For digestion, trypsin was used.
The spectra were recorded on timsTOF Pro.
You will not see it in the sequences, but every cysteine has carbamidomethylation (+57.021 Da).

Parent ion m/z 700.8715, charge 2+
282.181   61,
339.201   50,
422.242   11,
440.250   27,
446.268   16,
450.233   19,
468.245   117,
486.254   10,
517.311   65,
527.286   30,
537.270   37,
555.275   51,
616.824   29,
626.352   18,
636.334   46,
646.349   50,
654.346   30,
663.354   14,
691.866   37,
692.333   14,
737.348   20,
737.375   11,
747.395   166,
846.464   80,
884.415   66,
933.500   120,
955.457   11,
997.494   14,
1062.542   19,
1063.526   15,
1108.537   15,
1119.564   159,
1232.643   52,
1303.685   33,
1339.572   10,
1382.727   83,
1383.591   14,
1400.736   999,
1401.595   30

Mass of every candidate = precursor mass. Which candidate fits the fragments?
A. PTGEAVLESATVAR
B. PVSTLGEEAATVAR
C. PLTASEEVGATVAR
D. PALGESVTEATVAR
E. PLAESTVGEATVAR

Candidate D, PALGESVTEATVAR.

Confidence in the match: 99%
Peak labels: 1400.736 is precursor; 747.395 is y7; 1119.564 is y11; 933.500 is y9; 468.245 is b5; 846.464 is y8; 517.311 is y5; 282.181 is b3; 1232.643 is y12; 555.275 is b6; 339.201 is b4; 646.349 is y6; 636.334 is b7-18; 537.270 is b6-18; 691.866 is precursor-18^2+; 1303.685 is y13; 654.346 is b7; 616.824 is y12^2+; 440.250 is a5; 1062.542 is y10; 450.233 is b5-18; 626.352 is a7; 446.268 is y4; 737.375 is b8-18; 955.457 is b10